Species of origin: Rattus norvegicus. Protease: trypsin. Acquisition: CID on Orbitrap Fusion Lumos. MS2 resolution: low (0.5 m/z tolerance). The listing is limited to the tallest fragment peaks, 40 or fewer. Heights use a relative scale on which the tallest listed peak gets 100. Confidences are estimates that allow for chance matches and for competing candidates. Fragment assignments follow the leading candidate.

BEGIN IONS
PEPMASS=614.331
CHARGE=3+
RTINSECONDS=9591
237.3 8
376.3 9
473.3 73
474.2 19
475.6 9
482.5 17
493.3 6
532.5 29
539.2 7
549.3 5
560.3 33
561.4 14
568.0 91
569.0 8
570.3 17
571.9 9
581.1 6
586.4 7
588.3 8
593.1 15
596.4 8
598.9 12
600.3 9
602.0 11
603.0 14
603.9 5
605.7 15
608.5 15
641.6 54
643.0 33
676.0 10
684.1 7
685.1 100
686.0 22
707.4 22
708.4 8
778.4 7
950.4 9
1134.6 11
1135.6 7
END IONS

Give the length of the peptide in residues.
It contains 12 residues.

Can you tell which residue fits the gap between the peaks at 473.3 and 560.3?
Gap of 87.0 observed, consistent with residue mass 87.0 for serine (S).

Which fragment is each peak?
376.3,y1
473.3,y2
237.3,y2^2
560.3,y3
707.4,y4
778.4,y5
950.4,b6
475.6,b6^2
532.5,b7^2
1134.6,b8
568.0,b8^2
641.6,b9^2
685.1,b10^2
676.0,y10^2 or b10-18^2
608.5,precursor-18^3
561.4,y3+i
708.4,y4+i
1135.6,b8+i

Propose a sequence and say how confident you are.
[+229.1629]-NFETNDLAFSPK[+229.1629] (firm, 99%)